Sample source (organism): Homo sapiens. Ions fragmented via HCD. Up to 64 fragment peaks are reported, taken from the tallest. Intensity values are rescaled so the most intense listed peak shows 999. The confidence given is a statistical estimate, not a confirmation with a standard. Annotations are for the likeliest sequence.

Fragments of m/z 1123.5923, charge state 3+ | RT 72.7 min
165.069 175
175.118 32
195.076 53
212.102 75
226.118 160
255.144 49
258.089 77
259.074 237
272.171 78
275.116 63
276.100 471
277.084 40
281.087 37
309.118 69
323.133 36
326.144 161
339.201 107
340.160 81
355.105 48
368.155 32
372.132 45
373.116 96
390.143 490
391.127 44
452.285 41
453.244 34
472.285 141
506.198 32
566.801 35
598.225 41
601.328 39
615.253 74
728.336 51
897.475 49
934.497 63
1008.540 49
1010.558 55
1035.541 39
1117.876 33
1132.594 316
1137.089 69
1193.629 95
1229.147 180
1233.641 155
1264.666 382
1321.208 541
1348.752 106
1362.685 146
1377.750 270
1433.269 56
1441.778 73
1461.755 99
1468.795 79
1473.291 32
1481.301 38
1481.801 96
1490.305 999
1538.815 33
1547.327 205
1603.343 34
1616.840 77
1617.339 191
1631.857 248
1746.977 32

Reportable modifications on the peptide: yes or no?
Yes, namely oxidation on M1.

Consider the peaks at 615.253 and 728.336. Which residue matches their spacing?
gap=113.083; residue=leucine or isoleucine (L/I); residue mass=113.084

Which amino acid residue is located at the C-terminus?
That is arginine (R).

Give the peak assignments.
175.118	y1
212.102	b2-CH4SO
226.118	int(PQ)
255.144	y2-NH3
258.089	b2-H2O
259.074	b2-NH3
272.171	y2
276.100	b2
326.144	b3-CH4SO
339.201	int(PQI)
340.160	int(QNP)
372.132	b3-H2O
373.116	b3-NH3
390.143	b3
452.285	int(PQIL)
453.244	int(NPQI)
472.285	y4
566.801	y10^2
598.225	b5-NH3
601.328	y5
615.253	b5
728.336	b6
934.497	y8
1008.540	y18^2
1035.541	y9
1132.594	y10
1137.089	y20^2
1193.629	y21^2
1229.147	y22^2
1233.641	y11
1264.666	y23^2
1321.208	y24^2
1362.685	y12
1377.750	y25^2
1433.269	y26-NH3^2
1441.778	y26^2
1461.755	y13
1481.301	y27-H2O^2
1481.801	y27-NH3^2
1490.305	y27^2
1538.815	y28-NH3^2
1547.327	y28^2
1631.857	y15

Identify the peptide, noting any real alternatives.
M[Oxidation]QNPQILAALQERLDGLVETPTGYIESLPR (very high)